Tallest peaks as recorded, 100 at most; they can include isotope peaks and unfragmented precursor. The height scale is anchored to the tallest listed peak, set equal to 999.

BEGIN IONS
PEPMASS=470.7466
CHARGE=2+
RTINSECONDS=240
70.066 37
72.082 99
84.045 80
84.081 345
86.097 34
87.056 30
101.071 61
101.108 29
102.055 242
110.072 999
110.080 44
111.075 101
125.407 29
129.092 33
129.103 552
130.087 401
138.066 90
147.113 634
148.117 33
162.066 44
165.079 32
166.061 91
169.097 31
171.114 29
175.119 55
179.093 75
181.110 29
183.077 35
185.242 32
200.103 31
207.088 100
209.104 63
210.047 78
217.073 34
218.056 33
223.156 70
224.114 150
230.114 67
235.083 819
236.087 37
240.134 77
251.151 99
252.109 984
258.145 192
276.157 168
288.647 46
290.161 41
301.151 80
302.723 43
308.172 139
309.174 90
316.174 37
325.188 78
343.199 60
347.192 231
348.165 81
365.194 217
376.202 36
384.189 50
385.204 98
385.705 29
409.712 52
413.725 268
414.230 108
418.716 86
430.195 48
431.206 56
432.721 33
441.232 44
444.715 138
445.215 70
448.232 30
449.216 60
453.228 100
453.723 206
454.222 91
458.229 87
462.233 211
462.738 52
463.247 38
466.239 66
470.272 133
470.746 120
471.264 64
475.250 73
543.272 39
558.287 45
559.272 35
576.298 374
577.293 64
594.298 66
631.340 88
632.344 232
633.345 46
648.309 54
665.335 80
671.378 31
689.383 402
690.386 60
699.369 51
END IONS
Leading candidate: NHLTQAEK
Confidence in the match: 99%
Monoisotopic mass: 939.4774 Da
Precursor error: +1.3 ppm
Matched intensity: 73%
Bond coverage: 7 of 7
Protein: MICOS complex subunit MIC60-2 (immt-2, Q9XXN2)
Protein positions: 154-161
Organism: Caenorhabditis elegans
Measured neutral mass: 939.479 Da
Order not fixed by the main ion series: none
Fragment annotation:
  110.072 Imm-H
  252.109 b(2)
  235.083 b(2)-NH3
  147.113 y(1)
  129.103 y(1)-H2O
  689.383 y(6)
  130.087 y(1)-NH3
  576.298 y(5)
  84.081 Imm-K-NH3
  413.725 y(7)++
  102.055 Imm-E
  347.192 y(3)
  365.194 b(3)
  462.233 prec-NH3++
  258.145 y(2)-H2O
  276.157 y(2)
  224.114 a(2)
  470.746 prec++
  414.230 y(7)++ isotope
  111.075 Imm-H isotope
  251.151 internal HL
  458.229 y(4)-NH3
  348.165 b(3)-NH3
  84.045 Imm-E-H2O
  665.335 b(6)
  301.151 internal TQA
  325.188 internal LTQ-H2O
  475.250 y(4)
  223.156 internal HL-CO
  230.114 internal TQ
  594.298 b(5)
  466.239 b(4)
  101.071 Imm-Q
  690.386 y(6) isotope
  449.216 b(4)-NH3
  343.199 internal LTQ
  648.309 b(6)-NH3
  462.738 prec-NH3++ isotope
  430.195 internal TQAE
  288.647 b(5)-H2O++
  558.287 y(5)-H2O
  236.087 b(2)-NH3 isotope
  559.272 y(5)-NH3
  86.097 Imm-L/I
  148.117 y(1) isotope
  200.103 internal QA
  671.378 y(6)-H2O
  448.232 b(4)-H2O
  87.056 a(1)
  101.108 Imm-K

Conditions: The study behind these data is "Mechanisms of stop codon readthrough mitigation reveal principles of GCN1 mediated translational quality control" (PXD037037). Species listed for the study: Caenorhabditis elegans and Homo sapiens. Cleaved with trypsin. Instrument: Q Exactive HF; fragmentation: HCD.